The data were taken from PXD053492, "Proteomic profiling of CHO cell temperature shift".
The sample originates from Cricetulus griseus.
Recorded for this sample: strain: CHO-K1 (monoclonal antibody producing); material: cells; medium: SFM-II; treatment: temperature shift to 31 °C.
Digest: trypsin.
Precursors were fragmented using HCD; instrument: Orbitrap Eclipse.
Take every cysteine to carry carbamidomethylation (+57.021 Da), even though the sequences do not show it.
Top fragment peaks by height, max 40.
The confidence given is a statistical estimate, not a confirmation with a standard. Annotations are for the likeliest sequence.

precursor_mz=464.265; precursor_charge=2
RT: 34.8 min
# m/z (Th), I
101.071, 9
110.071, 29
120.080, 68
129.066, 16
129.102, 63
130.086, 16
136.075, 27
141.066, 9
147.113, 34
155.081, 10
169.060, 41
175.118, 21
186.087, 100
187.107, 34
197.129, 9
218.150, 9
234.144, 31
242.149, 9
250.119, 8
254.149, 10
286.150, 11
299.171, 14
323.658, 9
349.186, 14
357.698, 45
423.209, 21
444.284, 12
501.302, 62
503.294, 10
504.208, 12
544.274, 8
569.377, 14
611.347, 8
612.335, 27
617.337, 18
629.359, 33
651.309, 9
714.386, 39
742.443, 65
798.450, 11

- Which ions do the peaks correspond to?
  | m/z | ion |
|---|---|
| 147.11 | y1 +K |
| 234.14 | y2 +S |
| 444.28 | y4 +PI |
| 501.30 | y5 +G |
| 629.36 | y6 +Q |
| 742.44 | y7 +L |
| 186.09 | b2 +GQ |
| 299.17 | b3 +L |
| 129.10 | y1-H2O |
| 130.09 | y1-NH3 |
| 242.15 | y5-H2O++ |
| 611.35 | y6-H2O |
| 612.34 | y6-NH3 |
| 169.06 | b2-NH3 |
| 155.08 | internal GP |
| 101.07 | imm Q |

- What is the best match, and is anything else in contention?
  #1 GQLQGPISK - very strong

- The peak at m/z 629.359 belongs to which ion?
  It is y6 at m/z 629.359: the last 6 residues (QGPISK), charge 1+.